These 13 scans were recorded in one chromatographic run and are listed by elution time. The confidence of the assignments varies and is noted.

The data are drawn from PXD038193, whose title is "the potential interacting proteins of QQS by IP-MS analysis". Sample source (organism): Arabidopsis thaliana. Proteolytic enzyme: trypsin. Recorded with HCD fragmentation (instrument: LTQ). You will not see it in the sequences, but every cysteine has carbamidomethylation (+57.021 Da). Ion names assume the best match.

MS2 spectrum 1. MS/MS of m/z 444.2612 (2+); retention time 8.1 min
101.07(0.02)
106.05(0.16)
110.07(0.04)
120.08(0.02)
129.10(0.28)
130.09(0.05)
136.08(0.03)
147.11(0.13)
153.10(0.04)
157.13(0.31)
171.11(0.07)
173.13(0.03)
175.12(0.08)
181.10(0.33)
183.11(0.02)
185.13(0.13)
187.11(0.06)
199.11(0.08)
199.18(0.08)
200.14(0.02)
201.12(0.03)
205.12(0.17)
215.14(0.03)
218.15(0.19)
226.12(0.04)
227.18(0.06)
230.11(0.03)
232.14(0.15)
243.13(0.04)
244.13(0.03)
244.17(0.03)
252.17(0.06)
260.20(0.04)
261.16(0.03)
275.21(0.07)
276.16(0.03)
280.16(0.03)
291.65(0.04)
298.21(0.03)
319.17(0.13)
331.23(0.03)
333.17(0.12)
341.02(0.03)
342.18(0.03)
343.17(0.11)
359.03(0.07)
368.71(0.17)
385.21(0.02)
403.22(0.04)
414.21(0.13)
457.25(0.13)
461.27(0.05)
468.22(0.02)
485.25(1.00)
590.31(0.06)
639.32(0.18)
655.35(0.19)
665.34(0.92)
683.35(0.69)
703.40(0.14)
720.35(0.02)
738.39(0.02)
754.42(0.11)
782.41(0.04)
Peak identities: 147.11: y_1, 275.21: y_2, 461.27: y_4, 590.31: y_5, 703.40: y_6, 185.13: b_2, 298.21: b_3, 129.10: y_1-H2O, 130.09: y_1-NH3, 157.13: a_2
Rank 1: AILEADKK
Estimated probability: 55%
Other candidates: AILEDKAK 20%; anything else 25%
More than one sequence is compatible with the scan.

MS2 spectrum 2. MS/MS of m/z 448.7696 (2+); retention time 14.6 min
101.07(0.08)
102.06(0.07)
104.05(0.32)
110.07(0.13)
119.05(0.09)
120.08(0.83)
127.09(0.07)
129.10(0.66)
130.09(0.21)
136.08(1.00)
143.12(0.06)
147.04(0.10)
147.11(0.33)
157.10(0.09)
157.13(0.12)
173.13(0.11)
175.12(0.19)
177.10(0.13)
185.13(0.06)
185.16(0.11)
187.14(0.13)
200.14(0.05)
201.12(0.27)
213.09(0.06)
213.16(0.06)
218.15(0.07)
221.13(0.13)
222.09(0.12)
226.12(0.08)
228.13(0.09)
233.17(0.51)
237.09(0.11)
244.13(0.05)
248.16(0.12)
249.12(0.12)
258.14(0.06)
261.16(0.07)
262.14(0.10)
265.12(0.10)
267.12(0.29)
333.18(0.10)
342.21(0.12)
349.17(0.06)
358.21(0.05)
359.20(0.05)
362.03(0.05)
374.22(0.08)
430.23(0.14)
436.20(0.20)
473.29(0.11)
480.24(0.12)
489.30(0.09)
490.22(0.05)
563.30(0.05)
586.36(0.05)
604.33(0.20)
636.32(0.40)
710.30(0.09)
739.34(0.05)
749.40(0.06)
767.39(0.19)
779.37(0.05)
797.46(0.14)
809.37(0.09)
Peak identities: 175.12: y_1, 374.22: y_3, 473.29: y_4, 586.36: y_5, 342.21: y_6++, 797.46: y_8, 157.10: b_2, 129.10: a_2, 101.07: Imm-Q
Rank 1: VGGPLVQAR
Estimated probability: 90%

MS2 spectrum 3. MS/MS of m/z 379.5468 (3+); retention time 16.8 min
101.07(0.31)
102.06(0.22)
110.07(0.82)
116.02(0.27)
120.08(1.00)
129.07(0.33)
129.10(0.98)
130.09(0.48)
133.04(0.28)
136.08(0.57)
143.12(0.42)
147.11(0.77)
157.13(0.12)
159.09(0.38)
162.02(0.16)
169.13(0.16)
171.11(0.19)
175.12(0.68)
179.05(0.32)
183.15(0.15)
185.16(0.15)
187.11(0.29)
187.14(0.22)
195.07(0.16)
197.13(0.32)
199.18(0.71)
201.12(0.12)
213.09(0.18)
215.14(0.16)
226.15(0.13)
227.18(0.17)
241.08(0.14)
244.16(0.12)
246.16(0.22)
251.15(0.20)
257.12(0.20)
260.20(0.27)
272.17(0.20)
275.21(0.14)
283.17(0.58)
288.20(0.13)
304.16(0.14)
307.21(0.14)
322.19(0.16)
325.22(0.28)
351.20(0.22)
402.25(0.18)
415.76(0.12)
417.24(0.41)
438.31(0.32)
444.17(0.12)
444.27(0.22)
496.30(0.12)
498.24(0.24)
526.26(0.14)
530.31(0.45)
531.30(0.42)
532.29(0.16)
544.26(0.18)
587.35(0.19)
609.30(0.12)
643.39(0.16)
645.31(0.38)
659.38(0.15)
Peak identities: 179.05: y_1, 444.17: y_4, 226.15: b_2, 325.22: b_3, 438.31: b_4, 415.76: b_8++, 444.27: b_9++, 307.21: b_3-H2O, 110.07: Imm-H, 133.04: Imm-C(cam)
Rank 1: KPVIAAIHGAC
Estimated probability: 90%

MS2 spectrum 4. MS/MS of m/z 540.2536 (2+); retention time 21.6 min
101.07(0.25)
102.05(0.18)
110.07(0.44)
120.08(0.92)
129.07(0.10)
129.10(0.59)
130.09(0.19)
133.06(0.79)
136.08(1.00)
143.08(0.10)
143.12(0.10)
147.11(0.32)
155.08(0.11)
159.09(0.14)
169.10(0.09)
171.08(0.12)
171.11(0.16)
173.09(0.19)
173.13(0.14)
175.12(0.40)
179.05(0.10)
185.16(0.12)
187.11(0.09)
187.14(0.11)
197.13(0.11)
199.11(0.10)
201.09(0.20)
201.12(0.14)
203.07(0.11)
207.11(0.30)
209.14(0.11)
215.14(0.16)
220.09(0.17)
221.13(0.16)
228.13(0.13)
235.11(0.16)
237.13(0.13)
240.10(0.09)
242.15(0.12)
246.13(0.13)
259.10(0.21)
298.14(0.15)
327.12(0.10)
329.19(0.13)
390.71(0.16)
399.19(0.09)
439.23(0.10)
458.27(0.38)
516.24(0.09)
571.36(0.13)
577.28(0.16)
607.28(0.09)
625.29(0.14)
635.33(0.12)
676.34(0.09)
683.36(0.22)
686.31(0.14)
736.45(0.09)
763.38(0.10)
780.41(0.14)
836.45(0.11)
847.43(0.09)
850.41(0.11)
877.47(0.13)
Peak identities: 133.06: y_1, 220.09: y_2, 199.11: b_2, 399.19: b_4, 203.07: y_2-NH3, 259.10: y_3-H2O, 516.24: y_6-H2O, 686.31: b_7-H2O, 171.11: a_2, 242.15: a_3, 298.14: int PAE, 102.05: Imm-E, 120.08: Imm-F
Rank 1: TPAEFASVGSN
Estimated probability: 75%
Other candidates: anything else 25%

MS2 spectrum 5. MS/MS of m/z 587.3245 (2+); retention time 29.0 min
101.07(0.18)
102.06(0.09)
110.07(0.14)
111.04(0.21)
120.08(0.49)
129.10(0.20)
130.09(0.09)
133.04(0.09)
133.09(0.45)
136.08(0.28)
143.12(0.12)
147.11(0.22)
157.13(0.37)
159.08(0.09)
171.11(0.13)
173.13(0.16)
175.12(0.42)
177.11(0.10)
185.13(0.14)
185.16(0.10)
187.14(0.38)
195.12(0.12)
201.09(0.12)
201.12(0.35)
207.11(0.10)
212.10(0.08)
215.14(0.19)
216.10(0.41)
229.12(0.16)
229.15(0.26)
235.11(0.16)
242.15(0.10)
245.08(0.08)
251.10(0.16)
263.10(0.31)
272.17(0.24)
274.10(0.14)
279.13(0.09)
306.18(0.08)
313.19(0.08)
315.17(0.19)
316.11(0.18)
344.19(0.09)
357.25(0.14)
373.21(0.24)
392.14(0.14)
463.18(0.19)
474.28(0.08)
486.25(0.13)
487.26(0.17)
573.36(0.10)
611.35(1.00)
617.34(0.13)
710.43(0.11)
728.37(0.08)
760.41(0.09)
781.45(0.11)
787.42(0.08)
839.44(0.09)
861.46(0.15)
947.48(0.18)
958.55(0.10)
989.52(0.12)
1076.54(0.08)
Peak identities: 175.12: y_1, 474.28: y_3, 760.41: y_6, 861.46: y_7, 989.52: y_8, 185.13: b_2, 313.19: b_3, 486.25: y_8-H2O++, 157.13: a_2, 101.07: Imm-Q
Rank 1: AIQTTNAWLR
Estimated probability: 75%
Other candidates: anything else 25%

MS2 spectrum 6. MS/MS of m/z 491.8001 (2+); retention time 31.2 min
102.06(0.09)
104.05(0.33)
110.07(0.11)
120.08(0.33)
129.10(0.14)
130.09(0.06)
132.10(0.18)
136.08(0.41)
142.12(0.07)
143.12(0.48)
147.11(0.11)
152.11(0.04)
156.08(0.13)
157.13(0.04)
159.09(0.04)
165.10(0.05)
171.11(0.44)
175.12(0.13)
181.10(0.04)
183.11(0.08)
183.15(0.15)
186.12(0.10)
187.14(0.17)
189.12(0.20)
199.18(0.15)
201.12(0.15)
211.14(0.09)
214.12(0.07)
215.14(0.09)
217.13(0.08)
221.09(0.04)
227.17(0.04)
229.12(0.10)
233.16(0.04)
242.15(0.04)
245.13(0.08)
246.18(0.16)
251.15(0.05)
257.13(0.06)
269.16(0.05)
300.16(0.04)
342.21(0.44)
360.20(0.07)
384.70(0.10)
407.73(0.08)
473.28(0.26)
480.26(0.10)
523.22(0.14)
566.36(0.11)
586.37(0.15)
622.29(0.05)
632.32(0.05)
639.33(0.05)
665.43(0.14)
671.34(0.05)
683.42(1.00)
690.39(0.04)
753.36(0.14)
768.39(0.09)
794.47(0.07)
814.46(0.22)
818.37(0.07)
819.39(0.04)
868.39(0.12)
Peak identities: 132.10: y_1, 189.12: y_2, 566.36: b_6, 665.43: b_7, 794.47: b_8, 171.11: y_2-H2O, 300.16: y_3-H2O, 102.06: Imm-E
Rank 1: KPVVAAVEGL
Estimated probability: 75%
Other candidates: anything else 25%

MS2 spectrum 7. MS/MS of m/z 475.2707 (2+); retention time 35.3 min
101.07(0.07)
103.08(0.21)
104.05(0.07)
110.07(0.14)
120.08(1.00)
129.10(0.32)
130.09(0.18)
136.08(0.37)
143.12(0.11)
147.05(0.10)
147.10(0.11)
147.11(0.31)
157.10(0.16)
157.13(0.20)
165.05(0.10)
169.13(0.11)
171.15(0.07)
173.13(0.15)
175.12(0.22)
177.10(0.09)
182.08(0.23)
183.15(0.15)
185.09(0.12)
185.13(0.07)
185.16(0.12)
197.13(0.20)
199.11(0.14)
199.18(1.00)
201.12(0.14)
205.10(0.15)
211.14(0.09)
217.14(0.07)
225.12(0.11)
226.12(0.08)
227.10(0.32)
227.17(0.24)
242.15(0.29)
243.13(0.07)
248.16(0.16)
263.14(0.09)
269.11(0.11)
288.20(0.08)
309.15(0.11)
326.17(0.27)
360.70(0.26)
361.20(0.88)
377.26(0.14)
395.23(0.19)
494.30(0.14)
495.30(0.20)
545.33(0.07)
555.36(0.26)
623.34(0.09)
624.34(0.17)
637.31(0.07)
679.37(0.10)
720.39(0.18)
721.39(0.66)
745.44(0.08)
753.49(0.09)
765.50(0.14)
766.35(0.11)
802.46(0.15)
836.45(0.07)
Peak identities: 147.11: y_1, 545.33: y_5, 745.44: y_7, 802.46: y_8, 205.10: b_2, 129.10: y_1-H2O, 130.09: y_1-NH3, 177.10: a_2, 120.08: Imm-F
Rank 1: FGSLEGLVK
Estimated probability: 70%
Other candidates: anything else 30%

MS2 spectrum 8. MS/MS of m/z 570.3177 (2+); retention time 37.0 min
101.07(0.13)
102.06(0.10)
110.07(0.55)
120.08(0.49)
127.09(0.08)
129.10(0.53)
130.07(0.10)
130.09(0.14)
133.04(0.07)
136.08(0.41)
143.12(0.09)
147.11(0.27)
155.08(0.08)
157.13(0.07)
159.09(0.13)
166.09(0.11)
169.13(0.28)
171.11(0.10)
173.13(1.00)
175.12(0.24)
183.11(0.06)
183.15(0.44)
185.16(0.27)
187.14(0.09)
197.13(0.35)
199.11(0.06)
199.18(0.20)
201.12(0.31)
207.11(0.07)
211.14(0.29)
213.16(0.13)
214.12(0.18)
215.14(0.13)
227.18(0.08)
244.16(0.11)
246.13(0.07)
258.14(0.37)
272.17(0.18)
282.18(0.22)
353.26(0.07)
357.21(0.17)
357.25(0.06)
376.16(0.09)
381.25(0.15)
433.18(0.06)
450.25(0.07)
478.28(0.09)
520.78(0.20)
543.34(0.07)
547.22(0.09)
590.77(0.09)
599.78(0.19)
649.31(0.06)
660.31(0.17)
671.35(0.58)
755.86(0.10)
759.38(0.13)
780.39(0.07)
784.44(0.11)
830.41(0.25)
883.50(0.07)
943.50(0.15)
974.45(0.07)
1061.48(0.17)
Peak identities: 376.16: y_3, 433.18: y_4, 547.22: y_5, 660.31: y_6, 759.38: y_7, 830.41: y_8, 943.50: y_9, 520.78: y_10++, 197.13: b_2, 381.25: b_4, 883.50: b_9-H2O, 169.13: a_2, 282.18: int PLA, 110.07: Imm-H, 136.08: Imm-Y
Rank 1: VPLAVLNGHGY
Estimated probability: 99%

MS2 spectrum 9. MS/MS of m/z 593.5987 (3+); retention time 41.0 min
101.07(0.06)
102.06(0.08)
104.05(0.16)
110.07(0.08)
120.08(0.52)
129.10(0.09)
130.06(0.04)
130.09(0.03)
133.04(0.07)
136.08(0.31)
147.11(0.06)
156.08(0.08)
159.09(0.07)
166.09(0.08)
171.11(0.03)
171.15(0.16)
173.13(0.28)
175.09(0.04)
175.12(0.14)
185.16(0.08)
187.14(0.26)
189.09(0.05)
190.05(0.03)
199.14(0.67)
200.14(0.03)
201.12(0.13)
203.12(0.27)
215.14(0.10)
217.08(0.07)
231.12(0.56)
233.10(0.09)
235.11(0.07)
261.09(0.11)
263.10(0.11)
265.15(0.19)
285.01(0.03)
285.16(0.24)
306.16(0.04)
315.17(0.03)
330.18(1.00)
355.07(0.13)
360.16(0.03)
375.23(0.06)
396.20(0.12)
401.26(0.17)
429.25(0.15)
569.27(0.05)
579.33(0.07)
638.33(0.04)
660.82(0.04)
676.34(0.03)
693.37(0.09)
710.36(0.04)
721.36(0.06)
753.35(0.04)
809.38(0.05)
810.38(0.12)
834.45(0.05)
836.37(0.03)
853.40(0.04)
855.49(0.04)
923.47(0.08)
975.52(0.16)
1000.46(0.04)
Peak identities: 175.12: y_1, 375.23: y_3, 579.33: y_5, 693.37: y_6, 853.40: y_7, 1000.46: y_8, 201.12: b_2, 676.34: y_6-NH3, 836.37: y_7-NH3, 173.13: a_2, 102.06: Imm-E, 120.08: Imm-F, 133.04: Imm-C(cam), 136.08: Imm-Y
Rank 1: SLGDNYEFCNGFTVR
Estimated probability: 98%

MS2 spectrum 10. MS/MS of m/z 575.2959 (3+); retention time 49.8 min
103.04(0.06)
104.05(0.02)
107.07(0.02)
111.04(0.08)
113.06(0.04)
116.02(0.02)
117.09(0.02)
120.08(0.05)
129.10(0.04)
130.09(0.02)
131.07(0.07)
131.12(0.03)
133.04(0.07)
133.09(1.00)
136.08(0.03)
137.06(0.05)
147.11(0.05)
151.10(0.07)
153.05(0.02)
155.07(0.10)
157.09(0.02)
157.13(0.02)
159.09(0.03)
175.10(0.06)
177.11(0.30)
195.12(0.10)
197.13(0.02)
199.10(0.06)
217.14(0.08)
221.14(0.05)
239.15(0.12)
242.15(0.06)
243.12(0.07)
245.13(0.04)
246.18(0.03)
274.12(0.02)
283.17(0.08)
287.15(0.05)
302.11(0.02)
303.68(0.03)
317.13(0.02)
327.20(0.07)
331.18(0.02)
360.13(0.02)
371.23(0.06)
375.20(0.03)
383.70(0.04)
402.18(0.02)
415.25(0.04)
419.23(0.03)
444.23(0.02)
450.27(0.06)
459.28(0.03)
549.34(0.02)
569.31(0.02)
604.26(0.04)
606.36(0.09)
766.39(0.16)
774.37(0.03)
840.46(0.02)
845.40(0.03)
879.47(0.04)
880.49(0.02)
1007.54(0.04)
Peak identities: 147.11: y_1, 246.18: y_2, 197.13: y_3++, 450.27: y_4, 549.34: y_5, 606.36: y_6, 303.68: y_6++, 766.39: y_7, 383.70: y_7++, 879.47: y_8, 1007.54: y_10, 245.13: b_2, 444.23: b_4, 604.26: b_5, 774.37: b_7, 845.40: b_8, 129.10: y_1-H2O, 130.09: y_1-NH3, 217.14: a_2, 242.15: int LGA, 317.13: int CGV, 360.13: int AQC, 402.18: int QCL, 104.05: Imm-M, 120.08: Imm-F, 133.04: Imm-C(cam)
Rank 1: MIAQCLGAICGVGFVK
Estimated probability: 99%

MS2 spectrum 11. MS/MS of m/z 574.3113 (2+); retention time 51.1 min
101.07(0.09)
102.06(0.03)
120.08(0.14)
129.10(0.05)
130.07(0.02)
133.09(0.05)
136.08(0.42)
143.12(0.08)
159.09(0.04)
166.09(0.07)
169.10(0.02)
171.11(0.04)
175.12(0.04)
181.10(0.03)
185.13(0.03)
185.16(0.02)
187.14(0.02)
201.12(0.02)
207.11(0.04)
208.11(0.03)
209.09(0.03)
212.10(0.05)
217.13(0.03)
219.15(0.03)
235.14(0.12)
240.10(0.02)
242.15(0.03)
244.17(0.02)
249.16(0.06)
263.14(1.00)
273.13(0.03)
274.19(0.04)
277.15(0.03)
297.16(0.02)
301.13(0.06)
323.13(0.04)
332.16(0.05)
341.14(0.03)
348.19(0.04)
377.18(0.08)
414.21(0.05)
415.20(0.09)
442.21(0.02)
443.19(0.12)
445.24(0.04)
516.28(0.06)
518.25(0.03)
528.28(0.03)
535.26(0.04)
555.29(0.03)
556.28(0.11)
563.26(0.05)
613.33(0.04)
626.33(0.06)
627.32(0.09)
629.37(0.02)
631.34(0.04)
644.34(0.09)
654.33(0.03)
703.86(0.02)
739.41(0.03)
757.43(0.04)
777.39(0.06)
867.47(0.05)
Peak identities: 166.09: y_1, 263.14: y_2, 297.16: b_3, 644.34: b_6, 757.43: b_7, 208.11: b_2-H2O, 209.09: b_2-NH3, 442.21: b_4-H2O, 443.19: b_4-NH3, 555.29: b_5-H2O, 556.28: b_5-NH3, 626.33: b_6-H2O, 627.32: b_6-NH3, 739.41: b_7-H2O, 867.47: b_8-H2O, 101.07: a_1, 169.10: int PA, 185.13: int LA, 242.15: int LQ, 249.16: int YL-CO, 277.15: int YL, 332.16: int PAY, 348.19: int AYL, 445.24: int PAYL, 516.28: int PAYLA, 629.37: int PAYLAL, 120.08: Imm-F, 136.08: Imm-Y
Rank 1: QPAYLALQPF
Estimated probability: 99%

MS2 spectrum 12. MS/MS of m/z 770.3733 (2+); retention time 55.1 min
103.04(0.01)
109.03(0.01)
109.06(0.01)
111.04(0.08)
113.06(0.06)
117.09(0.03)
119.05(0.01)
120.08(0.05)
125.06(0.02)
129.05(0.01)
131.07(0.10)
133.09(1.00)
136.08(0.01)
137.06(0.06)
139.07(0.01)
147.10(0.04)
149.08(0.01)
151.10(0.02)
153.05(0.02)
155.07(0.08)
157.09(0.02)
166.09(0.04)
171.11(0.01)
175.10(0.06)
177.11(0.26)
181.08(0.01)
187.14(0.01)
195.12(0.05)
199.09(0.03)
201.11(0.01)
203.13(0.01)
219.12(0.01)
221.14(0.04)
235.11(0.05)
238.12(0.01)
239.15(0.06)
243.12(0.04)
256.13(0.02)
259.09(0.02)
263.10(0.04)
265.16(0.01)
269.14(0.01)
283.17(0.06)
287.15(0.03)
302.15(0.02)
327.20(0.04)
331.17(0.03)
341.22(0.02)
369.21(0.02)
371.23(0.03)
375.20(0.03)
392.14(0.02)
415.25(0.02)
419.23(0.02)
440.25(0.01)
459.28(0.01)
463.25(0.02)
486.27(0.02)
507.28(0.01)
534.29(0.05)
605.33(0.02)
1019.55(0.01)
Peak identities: 166.09: y_1, 534.29: y_5, 605.33: y_6, 1019.55: y_10, 263.10: b_2, 392.14: b_3, 419.23: y_4-H2O, 235.11: a_2, 120.08: Imm-F
Rank 1: DFEEPGFLAPTGLF
Estimated probability: 80%
Other candidates: anything else 20%

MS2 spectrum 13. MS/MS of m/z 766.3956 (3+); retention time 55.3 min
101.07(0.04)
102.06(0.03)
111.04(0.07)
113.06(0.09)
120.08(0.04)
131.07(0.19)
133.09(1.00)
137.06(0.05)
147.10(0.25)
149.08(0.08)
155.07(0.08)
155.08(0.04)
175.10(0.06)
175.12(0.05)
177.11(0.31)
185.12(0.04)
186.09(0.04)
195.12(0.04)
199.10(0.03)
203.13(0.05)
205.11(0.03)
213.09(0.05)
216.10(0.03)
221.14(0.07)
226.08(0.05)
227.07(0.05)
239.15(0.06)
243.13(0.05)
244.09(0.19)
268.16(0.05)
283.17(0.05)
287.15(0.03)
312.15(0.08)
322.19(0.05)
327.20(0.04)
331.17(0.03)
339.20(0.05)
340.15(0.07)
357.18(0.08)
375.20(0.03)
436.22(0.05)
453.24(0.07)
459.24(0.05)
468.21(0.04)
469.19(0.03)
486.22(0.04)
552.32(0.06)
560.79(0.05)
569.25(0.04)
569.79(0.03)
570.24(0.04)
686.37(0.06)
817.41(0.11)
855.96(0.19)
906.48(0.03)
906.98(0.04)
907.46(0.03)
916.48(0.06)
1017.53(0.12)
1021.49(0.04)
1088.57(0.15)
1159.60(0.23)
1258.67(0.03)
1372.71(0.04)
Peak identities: 459.24: y_4, 686.37: y_6, 817.41: y_7, 916.48: y_8, 1017.53: y_9, 1088.57: y_10, 1159.60: y_11, 1258.67: y_12, 1372.71: y_13, 855.96: y_17++, 906.48: y_18++, 244.09: b_2, 357.18: b_3, 486.22: b_4, 226.08: b_2-H2O, 227.07: b_2-NH3, 340.15: b_3-NH3, 468.21: b_4-H2O, 469.19: b_4-NH3, 569.25: b_5-H2O, 570.24: b_5-NH3, 907.46: b_9-H2O, 1021.49: b_10-H2O, 101.07: a_1, 216.10: a_2, 339.20: int PGLA, 552.32: int PGLANV, 102.06: Imm-E, 120.08: Imm-F, 906.98: y_18++ iso1
Rank 1: QDIETPGLANVAATVMNLHGFV
Estimated probability: 99%